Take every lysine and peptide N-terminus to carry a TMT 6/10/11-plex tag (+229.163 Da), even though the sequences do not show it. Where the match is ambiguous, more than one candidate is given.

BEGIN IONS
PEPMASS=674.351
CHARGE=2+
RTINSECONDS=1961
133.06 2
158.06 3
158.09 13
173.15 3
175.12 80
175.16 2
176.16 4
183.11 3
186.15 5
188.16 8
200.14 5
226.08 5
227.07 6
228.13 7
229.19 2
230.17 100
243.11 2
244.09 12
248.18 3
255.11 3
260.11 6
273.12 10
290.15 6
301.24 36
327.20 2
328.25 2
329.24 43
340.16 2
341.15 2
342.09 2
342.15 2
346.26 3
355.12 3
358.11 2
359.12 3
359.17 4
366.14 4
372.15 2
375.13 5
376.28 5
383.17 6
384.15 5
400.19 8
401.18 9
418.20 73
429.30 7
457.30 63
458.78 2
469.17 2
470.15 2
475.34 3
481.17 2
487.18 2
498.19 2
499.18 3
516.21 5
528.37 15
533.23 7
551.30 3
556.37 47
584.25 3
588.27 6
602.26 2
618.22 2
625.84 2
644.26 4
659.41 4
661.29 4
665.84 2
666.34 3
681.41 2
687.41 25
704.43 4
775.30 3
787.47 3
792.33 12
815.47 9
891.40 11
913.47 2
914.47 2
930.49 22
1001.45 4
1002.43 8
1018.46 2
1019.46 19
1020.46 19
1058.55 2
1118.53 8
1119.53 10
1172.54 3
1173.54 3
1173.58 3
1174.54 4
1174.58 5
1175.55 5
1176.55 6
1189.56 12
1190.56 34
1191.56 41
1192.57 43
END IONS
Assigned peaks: 158.09 = y1-NH3; 175.12 = y1; 200.14 = int. QV-CO; 228.13 = int. QV; 230.17 = tag ion; 244.09 = int. QD; 260.11 = int. MQ; 273.12 = y2-NH3; 290.15 = y2; 301.24 = a1; 329.24 = b1; 359.12 = int. DQD; 359.17 = int. QVM; 372.15 = int. QDQ; 375.13 = int. MQD; 400.19 = y3-H2O; 401.18 = y3-NH3; 418.20 = y3; 429.30 = a2; 457.30 = b2; 487.18 = int. QDQD; 516.21 = y4-NH3; 528.37 = a3; 533.23 = y4; 556.37 = b3; 644.26 = y5-NH3; 659.41 = a4; 661.29 = y5; 665.84 = precursor-NH3²⁺; 666.34 = precursor-NH3²⁺+i; 687.41 = b4; 775.30 = y6-NH3; 787.47 = a5; 792.33 = y6; 815.47 = b5; 891.40 = y7; 913.47 = b6-NH3; 930.49 = b6; 1001.45 = y8-H2O; 1002.43 = y8-NH3; 1019.46 = y8; 1020.46 = y8+i; 1058.55 = b7; 1173.58 = b8; 1174.58 = b8+i
Ranking:
1) VQVMQDQDR (99%)
Modifications: only the fixed ones | Formula: C52[13C]4H95N16[15N]O19S | Monoisotopic mass: 1346.6815 Da | Intensity explained: 71% | Protein match: EG:EG0003.2 protein (Fbgn0014870;psi protein) (Psi, O96828) | Protein positions: 169-177 | Taxon: Drosophila melanogaster | Neutral mass: 1346.687 Da | Residues the ladder does not order: none

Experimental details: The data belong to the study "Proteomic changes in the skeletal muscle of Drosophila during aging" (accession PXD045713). Organism(s): Drosophila melanogaster. Experimental condition: run type: fraction series; strain: w1118; material: thorax (skeletal muscle), male; mixed conditions: age 1 week and 8 weeks; fraction: 13. Digest: trypsin. Spectra from Orbitrap Fusion, fragmentation method HCD.